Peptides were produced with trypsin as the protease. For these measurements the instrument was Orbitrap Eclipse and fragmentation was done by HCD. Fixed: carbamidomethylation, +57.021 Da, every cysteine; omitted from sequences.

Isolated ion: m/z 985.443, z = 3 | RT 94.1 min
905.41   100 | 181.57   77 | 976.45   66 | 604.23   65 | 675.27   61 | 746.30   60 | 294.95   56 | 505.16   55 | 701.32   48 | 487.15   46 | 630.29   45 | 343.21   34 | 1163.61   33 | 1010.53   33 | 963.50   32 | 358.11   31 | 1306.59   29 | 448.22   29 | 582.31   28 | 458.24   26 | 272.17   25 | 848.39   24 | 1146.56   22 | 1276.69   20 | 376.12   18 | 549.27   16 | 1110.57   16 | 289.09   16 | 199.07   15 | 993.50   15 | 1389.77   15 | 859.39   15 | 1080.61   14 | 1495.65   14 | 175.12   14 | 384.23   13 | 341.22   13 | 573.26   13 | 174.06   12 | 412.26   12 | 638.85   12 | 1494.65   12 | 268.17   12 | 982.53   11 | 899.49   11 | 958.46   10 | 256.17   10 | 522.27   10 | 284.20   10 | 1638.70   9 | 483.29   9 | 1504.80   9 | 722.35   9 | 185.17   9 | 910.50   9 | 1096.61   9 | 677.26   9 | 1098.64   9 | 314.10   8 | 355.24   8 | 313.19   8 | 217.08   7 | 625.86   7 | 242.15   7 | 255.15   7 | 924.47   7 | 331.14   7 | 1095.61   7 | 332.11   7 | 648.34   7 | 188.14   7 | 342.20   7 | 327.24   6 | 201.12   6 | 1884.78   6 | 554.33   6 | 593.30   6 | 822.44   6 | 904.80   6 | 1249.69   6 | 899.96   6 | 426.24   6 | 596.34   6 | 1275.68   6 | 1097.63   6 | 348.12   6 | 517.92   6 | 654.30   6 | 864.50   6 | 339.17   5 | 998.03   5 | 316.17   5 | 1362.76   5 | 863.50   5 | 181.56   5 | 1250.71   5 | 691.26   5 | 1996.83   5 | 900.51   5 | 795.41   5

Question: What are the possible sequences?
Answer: [Acetyl]-MDSEVAALVIDNGSGM[Oxidation]CK[Acetyl]AGFAGDDAPR
Match probability: 0.99

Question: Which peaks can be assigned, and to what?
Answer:
- y9, 905.41
- y10, 976.45
- b5, 604.23
- b6, 675.27
- b7, 746.30
- b4, 505.16
- y7, 701.32
- b4-18, 487.15
- y6, 630.29
- y3, 343.21
- b3-18, 358.11
- y12, 1306.59
- y4, 458.24
- y2, 272.17
- y8, 848.39
- y11, 1146.56
- b3, 376.12
- b2, 289.09
- int SE-18, 199.07
- b8, 859.39
- y1, 175.12
- b1, 174.06
- b9, 958.46
- int AAL, 256.17
- int ALV, 284.20
- int DSE-18, 314.10
- int VAAL, 355.24
- int SE, 217.08
- int K[Acetyl]A, 242.15
- y2-17, 255.15
- int CK[Acetyl], 331.14
- int DSE, 332.11
- a3, 348.12

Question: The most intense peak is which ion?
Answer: m/z 905.41 is assigned as y9, that is, the last 9 residues (GFAGDDAPR), charge 1+.